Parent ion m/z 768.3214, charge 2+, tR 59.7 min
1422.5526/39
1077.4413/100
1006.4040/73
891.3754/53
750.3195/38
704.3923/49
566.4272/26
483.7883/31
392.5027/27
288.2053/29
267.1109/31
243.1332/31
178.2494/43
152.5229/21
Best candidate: LSEEADDDEDEIR
Probability: 90%
Alternative assignments: nothing close
PTMs: none; Elemental formula: C60H94N16O31; Theoretical neutral mass: 1534.6271 Da; Precursor mass error: +0.8 ppm; Matched intensity: 50%; Backbone bonds with an ion: 5 of 12; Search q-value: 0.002; Organism: Caenorhabditis elegans; Measured neutral mass: 1534.628 Da; Residues the ladder does not order: S2-E4, D7-E11, I12-R13
Matched peaks: 288.2053 [y2], 891.3754 [y7], 1006.4040 [y8], 1077.4413 [y9], 1422.5526 [y12]

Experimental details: Sample species: Caenorhabditis elegans. Experimental condition: material: whole body; genotype: wild type; treatment: Pseudomonas lurida MYb11; time: 12 h post L4 (young adult); medium: peptone-free medium plates. The enzyme used for digestion was trypsin. Spectra from Orbitrap Fusion Lumos, fragmentation method HCD.